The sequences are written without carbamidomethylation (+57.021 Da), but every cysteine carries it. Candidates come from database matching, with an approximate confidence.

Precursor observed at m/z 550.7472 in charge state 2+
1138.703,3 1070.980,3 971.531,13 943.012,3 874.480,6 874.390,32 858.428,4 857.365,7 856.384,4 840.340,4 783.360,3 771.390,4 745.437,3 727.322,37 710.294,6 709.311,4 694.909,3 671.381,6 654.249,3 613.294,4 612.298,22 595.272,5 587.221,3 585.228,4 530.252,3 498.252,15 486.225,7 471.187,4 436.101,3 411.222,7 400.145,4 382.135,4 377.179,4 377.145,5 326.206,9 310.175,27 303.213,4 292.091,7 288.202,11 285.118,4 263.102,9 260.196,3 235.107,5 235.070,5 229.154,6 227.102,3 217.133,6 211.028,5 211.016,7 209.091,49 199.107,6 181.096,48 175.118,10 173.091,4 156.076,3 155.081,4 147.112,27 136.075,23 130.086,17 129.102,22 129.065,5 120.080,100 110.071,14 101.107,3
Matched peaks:
* 147.112 = y1
* 310.175 = y2
* 411.222 = y3
* 498.252 = y4
* 612.298 = y5
* 727.322 = y6
* 874.390 = y7
* 486.225 = y8++
* 227.102 = b2
* 129.102 = y1-H2O
* 130.086 = y1-NH3
* 595.272 = y5-NH3
* 709.311 = y6-H2O
* 710.294 = y6-NH3
* 856.384 = y7-H2O
* 857.365 = y7-NH3
* 209.091 = b2-H2O
* 471.187 = b4-H2O
* 585.228 = b5-H2O
* 199.107 = a2
* 235.107 = internal-FD-CO
* 263.102 = internal-FD
* 377.145 = internal-FDN
* 101.107 = Imm-K
* 120.080 = Imm-F
* 136.075 = Imm-Y
Proposed peptide: EPFDNSTYK
Certainty: 99%
Error: -2.1 ppm
Share of listed intensity explained: 66%
Protein match: Uncharacterized protein LOC116294805 (LOC116294805, A0A6P8HS82)
Protein positions: 60-68
Observed mass: 1099.480 Da
Residues whose order the peaks leave open: none

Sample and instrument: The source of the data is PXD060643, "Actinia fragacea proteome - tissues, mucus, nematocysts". The sample material stems from Actinia fragacea. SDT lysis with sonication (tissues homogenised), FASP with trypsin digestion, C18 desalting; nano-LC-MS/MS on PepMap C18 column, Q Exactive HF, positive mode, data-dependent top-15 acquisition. Sample details: extract: SDT buffer protein extract, trypsin digest. Peptides were produced with trypsin as the protease. Which instrument and fragmentation? Q Exactive HF and HCD.